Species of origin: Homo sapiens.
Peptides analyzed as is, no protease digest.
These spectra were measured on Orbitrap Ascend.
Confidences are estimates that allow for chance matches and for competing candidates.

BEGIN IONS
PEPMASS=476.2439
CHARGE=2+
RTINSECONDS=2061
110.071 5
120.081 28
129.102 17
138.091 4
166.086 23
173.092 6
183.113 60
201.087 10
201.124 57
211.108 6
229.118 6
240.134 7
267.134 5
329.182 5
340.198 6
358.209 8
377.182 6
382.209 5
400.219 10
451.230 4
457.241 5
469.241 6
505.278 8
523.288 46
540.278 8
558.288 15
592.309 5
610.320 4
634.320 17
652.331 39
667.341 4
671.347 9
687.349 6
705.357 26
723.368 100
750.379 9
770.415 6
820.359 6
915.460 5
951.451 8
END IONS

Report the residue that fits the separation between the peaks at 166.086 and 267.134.
The distance between the peaks is 101.048, which fits the residue mass of threonine (T), 101.048.

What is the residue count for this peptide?
Peptide length = 9 residues.

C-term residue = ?
Phenylalanine, F.

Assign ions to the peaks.
mz,ion
166.086,y1
267.134,y2
523.288,y5
652.331,y6
723.368,y7
229.118,b2
377.182,y4-H2O
505.278,y5-H2O
634.320,y6-H2O
705.357,y7-H2O
211.108,b2-H2O
610.320,b6-H2O
667.341,b7-H2O
201.124,a2
173.092,int. AE-CO
201.087,int. AE
329.182,int. AEK
358.209,int. KAGT
400.219,int. AEKA
120.081,imm(F)

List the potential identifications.
1. EVAEKAGTF 0.99

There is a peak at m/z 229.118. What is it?
The peak at m/z 229.118 is b2: the first 2 residues (EV), charge 1+.

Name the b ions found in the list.
b2.

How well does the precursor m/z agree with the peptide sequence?
The error is +2.5 ppm, given a calculated m/z of 476.2427.